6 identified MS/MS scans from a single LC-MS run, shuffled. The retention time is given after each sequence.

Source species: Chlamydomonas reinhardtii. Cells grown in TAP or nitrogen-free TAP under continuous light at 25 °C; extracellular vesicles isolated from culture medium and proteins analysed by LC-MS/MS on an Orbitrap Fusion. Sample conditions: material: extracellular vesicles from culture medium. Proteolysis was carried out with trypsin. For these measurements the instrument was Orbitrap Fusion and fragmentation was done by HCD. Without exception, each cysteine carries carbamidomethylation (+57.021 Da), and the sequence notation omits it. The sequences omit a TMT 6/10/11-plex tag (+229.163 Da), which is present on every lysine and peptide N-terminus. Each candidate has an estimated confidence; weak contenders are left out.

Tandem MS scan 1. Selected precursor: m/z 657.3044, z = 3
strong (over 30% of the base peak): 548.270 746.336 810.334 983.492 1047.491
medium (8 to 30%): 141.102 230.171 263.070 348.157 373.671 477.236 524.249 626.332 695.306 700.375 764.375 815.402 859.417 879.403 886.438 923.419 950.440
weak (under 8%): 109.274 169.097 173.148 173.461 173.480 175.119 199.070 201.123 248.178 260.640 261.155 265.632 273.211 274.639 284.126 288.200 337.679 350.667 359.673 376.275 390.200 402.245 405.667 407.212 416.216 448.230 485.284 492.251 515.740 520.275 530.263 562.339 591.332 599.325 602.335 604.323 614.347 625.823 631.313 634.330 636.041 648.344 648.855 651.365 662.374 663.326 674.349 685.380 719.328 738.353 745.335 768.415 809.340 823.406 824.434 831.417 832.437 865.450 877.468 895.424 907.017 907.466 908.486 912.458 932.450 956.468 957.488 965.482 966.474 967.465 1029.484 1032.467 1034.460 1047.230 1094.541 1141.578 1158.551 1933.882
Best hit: CSAM[Oxidation]DIPADTNM[Oxidation]NLR - near certain
Assignments: 141.102 = int(PA-CO); 169.097 = int(PA); 175.119 = y1; 230.171 = cleaved tag; 263.070 = int(M[Oxidation]D); 284.126 = int(PAD); 288.200 = y2; 390.200 = b1; 402.245 = y3; 477.236 = b2; 485.284 = y4-CH4SO; 492.251 = y9-CH4SO²⁺; 515.740 = y9-NH3²⁺; 520.275 = a3; 524.249 = y9²⁺; 530.263 = b3-H2O; 548.270 = b3; 599.325 = y5-CH4SO; 631.313 = b4-CH4SO; 663.326 = y5; 695.306 = b4; 700.375 = y6-CH4SO; 746.336 = b5-CH4SO; 764.375 = y6; 810.334 = b5; 815.402 = y7-CH4SO; 859.417 = b6-CH4SO; 879.403 = y7; 886.438 = y8-CH4SO; 895.424 = a6; 923.419 = b6; 950.440 = y8; 956.468 = b7-CH4SO; 983.492 = y9-CH4SO; 1029.484 = y9-H2O; 1047.491 = y9
RT: 13.4 min

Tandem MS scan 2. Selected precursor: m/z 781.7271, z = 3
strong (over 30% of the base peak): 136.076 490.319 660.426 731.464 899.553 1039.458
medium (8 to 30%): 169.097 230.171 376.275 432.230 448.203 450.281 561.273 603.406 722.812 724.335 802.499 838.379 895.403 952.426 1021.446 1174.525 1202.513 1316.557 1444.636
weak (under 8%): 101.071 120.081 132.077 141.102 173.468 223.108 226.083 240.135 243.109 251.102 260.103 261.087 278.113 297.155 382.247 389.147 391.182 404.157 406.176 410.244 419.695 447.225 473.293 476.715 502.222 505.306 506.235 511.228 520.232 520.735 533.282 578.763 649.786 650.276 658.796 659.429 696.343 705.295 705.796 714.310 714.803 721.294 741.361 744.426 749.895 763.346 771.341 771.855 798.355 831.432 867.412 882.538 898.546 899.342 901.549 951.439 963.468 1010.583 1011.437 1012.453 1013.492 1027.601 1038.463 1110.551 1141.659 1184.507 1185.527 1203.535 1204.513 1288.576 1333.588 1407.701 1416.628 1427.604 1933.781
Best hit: SDEYGGGGSYNQPAAGLNK - near certain
Assignments: 101.071 = immonium Q; 136.076 = immonium Y; 141.102 = int(PA-CO); 169.097 = int(PA); 223.108 = int(SY-CO); 230.171 = cleaved tag; 240.135 = int(PAA); 243.109 = int(NQ); 251.102 = int(SY); 278.113 = int(YN); 297.155 = int(QPA); 376.275 = y1; 406.176 = int(YNQ); 432.230 = b2; 450.281 = y7²⁺; 473.293 = y2-NH3; 490.319 = y2; 533.282 = a3; 561.273 = b3; 603.406 = y3; 660.426 = y4; 696.343 = a4; 724.335 = b4; 731.464 = y5; 763.346 = b5-H2O; 802.499 = y6; 838.379 = b6; 867.412 = a7; 895.403 = b7; 899.553 = y7; 952.426 = b8; 1010.583 = y8-NH3; 1021.446 = b9-H2O; 1027.601 = y8; 1039.458 = b9; 1141.659 = y9; 1174.525 = a10; 1184.507 = b10-H2O; 1202.513 = b10; 1316.557 = b11; 1416.628 = a12; 1427.604 = b12-NH3; 1444.636 = b12
RT: 16.3 min

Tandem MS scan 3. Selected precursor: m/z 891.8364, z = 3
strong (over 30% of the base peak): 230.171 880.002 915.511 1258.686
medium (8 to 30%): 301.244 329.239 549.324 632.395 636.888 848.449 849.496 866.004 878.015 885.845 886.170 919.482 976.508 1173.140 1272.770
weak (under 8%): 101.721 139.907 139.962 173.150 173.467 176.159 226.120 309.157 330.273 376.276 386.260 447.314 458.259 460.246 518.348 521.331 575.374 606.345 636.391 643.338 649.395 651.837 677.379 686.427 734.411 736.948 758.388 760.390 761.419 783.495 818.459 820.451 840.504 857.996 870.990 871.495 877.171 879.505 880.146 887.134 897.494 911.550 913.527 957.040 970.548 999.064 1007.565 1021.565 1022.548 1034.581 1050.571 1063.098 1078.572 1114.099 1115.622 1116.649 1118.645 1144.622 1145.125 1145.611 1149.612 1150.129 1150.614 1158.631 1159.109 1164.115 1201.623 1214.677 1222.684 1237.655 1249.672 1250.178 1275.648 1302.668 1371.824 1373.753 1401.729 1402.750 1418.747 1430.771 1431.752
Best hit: VGYGAGNAGPQTVKPGEGGAAK - near certain
Assignments: 226.120 = int(PQ); 230.171 = cleaved tag; 301.244 = a1; 329.239 = b1; 376.276 = y1; 386.260 = b2; 447.314 = y2; 458.259 = y8²⁺; 518.348 = y3; 521.331 = a3; 549.324 = b3; 575.374 = y4; 606.345 = b4; 632.395 = y5; 636.888 = y9²⁺; 677.379 = b5; 686.427 = y10²⁺; 734.411 = b6; 736.948 = y11²⁺; 783.495 = int(PQTVK); 818.459 = y7; 820.451 = a7; 840.504 = y13-H2O²⁺; 848.449 = b7; 849.496 = y13²⁺; 870.990 = b14-H2O²⁺; 871.495 = b14-NH3²⁺; 878.015 = y14²⁺; 880.002 = b14²⁺; 885.845 = precursor-H2O³⁺; 886.170 = precursor-NH3³⁺; 897.494 = y8-H2O; 913.527 = y15²⁺; 915.511 = y8; 919.482 = b8; 957.040 = b16²⁺; 970.548 = y16²⁺; 976.508 = b9; 999.064 = y17²⁺; 1021.565 = b17²⁺; 1034.581 = y18²⁺; 1063.098 = y19²⁺; 1078.572 = b19²⁺; 1114.099 = b20²⁺; 1144.622 = y20²⁺; 1145.125 = y20²⁺ M+1; 1149.612 = b21²⁺; 1173.140 = y21²⁺; 1201.623 = b11; 1272.770 = y9; 1302.668 = b12; 1371.824 = y10; 1401.729 = b13
RT: 16.3 min

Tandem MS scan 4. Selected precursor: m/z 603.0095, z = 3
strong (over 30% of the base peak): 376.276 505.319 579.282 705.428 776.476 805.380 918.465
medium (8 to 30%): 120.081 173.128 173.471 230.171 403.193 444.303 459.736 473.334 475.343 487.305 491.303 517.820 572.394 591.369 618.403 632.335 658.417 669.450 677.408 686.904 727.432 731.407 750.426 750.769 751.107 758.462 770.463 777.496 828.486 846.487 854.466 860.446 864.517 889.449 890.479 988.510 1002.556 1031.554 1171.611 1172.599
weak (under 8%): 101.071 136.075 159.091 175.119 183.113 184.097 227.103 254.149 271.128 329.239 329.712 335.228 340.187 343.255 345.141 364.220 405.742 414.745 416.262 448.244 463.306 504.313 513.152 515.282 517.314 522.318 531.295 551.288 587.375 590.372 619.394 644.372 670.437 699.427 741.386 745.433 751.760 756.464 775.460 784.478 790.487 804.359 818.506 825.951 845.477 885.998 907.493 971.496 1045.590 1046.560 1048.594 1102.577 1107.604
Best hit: AM[Oxidation]MPELLASIEK - very likely; alternatively AMM[Oxidation]PELLASIEK - long shot
Localization is not certain.
Assignments for the first candidate: 227.103 = int(PE); 230.171 = cleaved tag; 340.187 = int(PEL); 376.276 = y1; 448.244 = b2; 487.305 = y2-H2O; 505.319 = y2; 515.282 = b3-CH4SO; 551.288 = a3; 579.282 = b3; 618.403 = y3; 741.386 = b5-CH4SO; 758.462 = y5-H2O; 776.476 = y5; 805.380 = b5; 854.466 = b6-CH4SO; 918.465 = b6; 1031.554 = b7; 1102.577 = b8; 1171.611 = b9-H2O
RT: 33.4 min

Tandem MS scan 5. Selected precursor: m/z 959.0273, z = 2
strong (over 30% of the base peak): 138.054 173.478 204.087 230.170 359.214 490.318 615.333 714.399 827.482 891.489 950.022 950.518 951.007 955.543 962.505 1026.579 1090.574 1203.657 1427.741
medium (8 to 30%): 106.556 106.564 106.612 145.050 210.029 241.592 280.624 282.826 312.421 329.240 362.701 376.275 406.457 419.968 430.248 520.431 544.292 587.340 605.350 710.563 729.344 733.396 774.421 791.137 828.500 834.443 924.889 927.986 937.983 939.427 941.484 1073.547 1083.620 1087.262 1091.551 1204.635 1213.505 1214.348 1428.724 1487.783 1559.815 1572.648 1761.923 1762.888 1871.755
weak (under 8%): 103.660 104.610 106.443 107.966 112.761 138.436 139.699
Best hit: EAGGAVLQAGTQDNK - near certain
Assignments: 230.170 = cleaved tag; 359.214 = b1; 376.275 = y1; 430.248 = b2; 490.318 = y2; 544.292 = b4; 587.340 = y3-H2O; 605.350 = y3; 615.333 = b5; 714.399 = b6; 733.396 = y4; 827.482 = b7; 834.443 = y5; 891.489 = y6; 950.022 = precursor-H2O²⁺; 950.518 = precursor-NH3²⁺; 955.543 = b8; 962.505 = y7; 1026.579 = b9; 1073.547 = y8-NH3; 1083.620 = b10; 1090.574 = y8; 1203.657 = y9; 1427.741 = b13; 1487.783 = y13
RT: 14.8 min

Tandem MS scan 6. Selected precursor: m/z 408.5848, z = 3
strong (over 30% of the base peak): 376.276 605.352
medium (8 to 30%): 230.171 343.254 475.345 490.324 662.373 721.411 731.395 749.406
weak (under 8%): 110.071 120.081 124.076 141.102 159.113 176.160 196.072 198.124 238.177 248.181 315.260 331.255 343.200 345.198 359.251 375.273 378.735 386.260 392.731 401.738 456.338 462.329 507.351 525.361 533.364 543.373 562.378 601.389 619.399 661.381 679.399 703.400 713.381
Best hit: LFDGSVK - near certain
Assignments: 120.081 = immonium F; 230.171 = cleaved tag; 238.177 = y2²⁺; 315.260 = a1; 343.254 = b1; 359.251 = y1-NH3; 376.276 = y1; 462.329 = a2; 475.345 = y2; 490.324 = b2; 562.378 = y3; 601.389 = y4-H2O; 605.352 = b3; 619.399 = y4; 662.373 = b4; 721.411 = a5; 731.395 = b5-H2O; 749.406 = b5
RT: 22.3 min